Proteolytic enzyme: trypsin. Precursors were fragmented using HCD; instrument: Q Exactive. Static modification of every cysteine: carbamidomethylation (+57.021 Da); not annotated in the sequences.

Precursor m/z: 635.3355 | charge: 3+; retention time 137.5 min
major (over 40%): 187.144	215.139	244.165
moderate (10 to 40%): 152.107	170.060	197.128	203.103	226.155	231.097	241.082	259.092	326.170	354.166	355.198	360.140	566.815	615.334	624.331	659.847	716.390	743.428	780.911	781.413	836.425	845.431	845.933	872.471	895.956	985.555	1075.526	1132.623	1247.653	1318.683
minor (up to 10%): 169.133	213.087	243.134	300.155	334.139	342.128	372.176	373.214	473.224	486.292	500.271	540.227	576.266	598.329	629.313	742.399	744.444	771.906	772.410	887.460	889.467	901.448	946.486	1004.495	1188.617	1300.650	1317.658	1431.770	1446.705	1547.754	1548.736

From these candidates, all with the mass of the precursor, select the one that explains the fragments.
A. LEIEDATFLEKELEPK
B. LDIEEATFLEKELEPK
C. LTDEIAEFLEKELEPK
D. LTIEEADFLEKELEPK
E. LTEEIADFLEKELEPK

Option: E; peptide: LTEEIADFLEKELEPK. Matching b and y ions: 11 for A, 10 for B, 12 for C, 16 for D and 19 for E.

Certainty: 99%
Fragment annotation: 187.144: a2 | 197.128: b2-H2O | 203.103: internal TE-CO | 213.087: internal TE-H2O | 215.139: b2 | 226.155: y2-H2O | 231.097: internal TE | 241.082: internal EE-H2O | 243.134: internal EI | 244.165: y2 | 259.092: internal EE | 300.155: internal IAD | 326.170: b3-H2O | 334.139: internal ADF | 342.128: internal TEE-H2O | 354.166: internal EEI-H2O | 355.198: y3-H2O | 360.140: internal TEE | 372.176: internal EEI | 473.224: b4 | 486.292: y4 | 500.271: internal LEKE | 566.815: y9^2 | 615.334: y5 | 624.331: y10^2 | 659.847: y11^2 | 716.390: y12^2 | 743.428: y6 | 771.906: y13-H2O^2 | 772.410: y13-H2O^2 M+1 | 780.911: y13^2 | 781.413: y13^2 M+1 | 836.425: y14-H2O^2 | 845.431: y14^2 | 845.933: y14^2 M+1 | 872.471: y7 | 895.956: y15^2 | 985.555: y8 | 1132.623: y9 | 1247.653: y10 | 1318.683: y11 | 1431.770: y12